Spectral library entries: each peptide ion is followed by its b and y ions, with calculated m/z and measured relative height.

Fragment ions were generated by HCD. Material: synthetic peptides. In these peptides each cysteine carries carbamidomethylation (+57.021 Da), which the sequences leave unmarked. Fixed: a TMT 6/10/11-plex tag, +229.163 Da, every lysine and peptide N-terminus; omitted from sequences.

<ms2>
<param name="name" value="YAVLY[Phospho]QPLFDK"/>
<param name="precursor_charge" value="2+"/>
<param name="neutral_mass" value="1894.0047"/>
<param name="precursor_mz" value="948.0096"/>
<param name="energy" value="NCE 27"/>
<peak_mz>376.276 393.234 464.271 491.303 563.339 638.371 676.423 751.455 848.508 919.453 976.567 1047.511 1219.596 1257.648 1332.680 1404.717 1431.749 1502.786 1519.744</peak_mz>
<i>100 40 56 27 67 38 33 4 69 33 20 53 22 16 34 9 22 18 36</i>
<label>"y(1)" "b(1)" "b(2)" "y(2)" "b(3)" "y(3)" "b(4)" "y(4)" "y(5)" "b(5)" "y(6)" "b(6)" "y(7)" "b(8)" "y(8)" "b(9)" "y(9)" "y(10)" "b(10)"</label>
</ms2>

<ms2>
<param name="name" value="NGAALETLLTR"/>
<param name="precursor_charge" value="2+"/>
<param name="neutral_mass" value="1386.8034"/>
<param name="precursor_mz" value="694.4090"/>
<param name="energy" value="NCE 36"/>
<peak_mz>175.119 276.167 344.213 389.251 401.235 472.272 502.335 543.309 603.382 656.393 732.425 785.435 845.509 886.483 916.546 987.583 999.567 1044.605 1112.651 1213.699</peak_mz>
<i>100 16 49 11 25 32 8 47 46 36 11 42 10 36 13 8 22 22 10 9</i>
<label>"y(1)" "y(2)" "b(1)" "y(3)" "b(2)" "b(3)" "y(4)" "b(4)" "y(5)" "b(5)" "y(6)" "b(6)" "y(7)" "b(7)" "y(8)" "y(9)" "b(8)" "y(10)" "b(9)" "b(10)"</label>
</ms2>

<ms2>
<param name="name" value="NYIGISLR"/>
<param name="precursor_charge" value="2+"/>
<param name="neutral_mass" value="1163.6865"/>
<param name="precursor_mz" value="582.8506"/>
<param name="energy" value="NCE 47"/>
<peak_mz>175.119 288.203 344.213 375.235 507.276 545.341 620.361 658.425 677.382 790.466 990.582</peak_mz>
<i>100 11 82 13 82 12 22 10 73 8 6</i>
<label>"y(1)" "y(2)" "b(1)" "y(3)" "b(2)" "y(5)" "b(3)" "y(6)" "b(4)" "b(5)" "b(7)"</label>
</ms2>

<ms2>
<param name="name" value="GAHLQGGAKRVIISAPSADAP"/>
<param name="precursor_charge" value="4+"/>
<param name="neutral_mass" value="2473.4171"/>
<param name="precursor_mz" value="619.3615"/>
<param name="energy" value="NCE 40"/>
<peak_mz>116.071 187.108 248.147 287.192 358.229 425.740 478.961 495.288 511.984 549.679 587.373 608.372 616.384 640.063 672.414 701.425 725.104 736.430 763.446 767.473 824.015 841.494 880.557 924.073 959.591</peak_mz>
<i>100 15 6 2 8 2 2 20 2 6 11 6 33 55 11 25 9 3 89 4 8 4 5 8 9</i>
<label>"y(1)" "y(2)" "b(3)++" "b(1)" "b(2)" "b(7)++" "b(10)+++" "b(3)" "b(11)+++" "b(12)+++" "b(13)+++" "b(4)" "b(14)+++" "b(15)+++" "b(16)+++" "b(17)+++" "b(18)+++" "b(5)" "b(19)+++" "b(11)++" "b(12)++" "y(15)++" "b(13)++" "b(14)++" "b(15)++"</label>
</ms2>